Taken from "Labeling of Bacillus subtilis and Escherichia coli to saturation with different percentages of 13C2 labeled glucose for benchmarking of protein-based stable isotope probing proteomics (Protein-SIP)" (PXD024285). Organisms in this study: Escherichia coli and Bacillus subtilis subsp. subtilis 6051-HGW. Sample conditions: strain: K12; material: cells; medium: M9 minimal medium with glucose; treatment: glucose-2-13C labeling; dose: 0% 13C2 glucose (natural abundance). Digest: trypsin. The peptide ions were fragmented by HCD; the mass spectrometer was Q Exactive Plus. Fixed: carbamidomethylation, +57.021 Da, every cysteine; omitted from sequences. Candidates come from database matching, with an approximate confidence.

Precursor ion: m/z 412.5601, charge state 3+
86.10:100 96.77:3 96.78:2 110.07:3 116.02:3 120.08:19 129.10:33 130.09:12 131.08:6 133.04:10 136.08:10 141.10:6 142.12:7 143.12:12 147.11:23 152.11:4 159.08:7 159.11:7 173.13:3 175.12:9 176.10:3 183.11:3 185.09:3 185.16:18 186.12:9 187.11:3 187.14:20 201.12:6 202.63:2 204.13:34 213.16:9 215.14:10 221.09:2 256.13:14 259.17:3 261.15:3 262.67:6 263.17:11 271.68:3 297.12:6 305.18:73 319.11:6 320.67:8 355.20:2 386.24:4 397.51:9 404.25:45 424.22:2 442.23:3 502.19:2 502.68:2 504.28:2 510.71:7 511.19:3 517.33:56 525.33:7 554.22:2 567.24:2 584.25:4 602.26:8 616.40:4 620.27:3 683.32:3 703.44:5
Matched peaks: 147.11 (y1), 204.13 (y2), 305.18 (y3), 404.25 (y4), 202.63 (y4^2), 517.33 (y5), 259.17 (y5^2), 616.40 (y6), 703.44 (y7), 215.14 (b2), 620.27 (b6), 129.10 (y1-H2O), 130.09 (y1-NH3), 186.12 (y2-H2O), 187.11 (y2-NH3), 386.24 (y4-H2O), 355.20 (b4-H2O), 602.26 (b6-H2O), 187.14 (a2), 131.08 (int TG-CO), 159.08 (int TG), 173.13 (int VT-CO), 183.11 (int VT-H2O), 185.16 (int VI-CO), 201.12 (int VT), 213.16 (int VI), 319.11 (int TGC), 86.10 (imm. L/I), 133.04 (imm. C(cam))
Plausible peptides:
1. LTTGCSVIVTGK: 0.99
Mods: only the fixed ones | Chemical formula: C52H94N14O18S | Calculated mass: 1234.6591 Da | Protein's organism: Escherichia coli | Measured neutral mass: 1234.658 Da | Order not fixed by the main ion series: L1-T2, T3-C5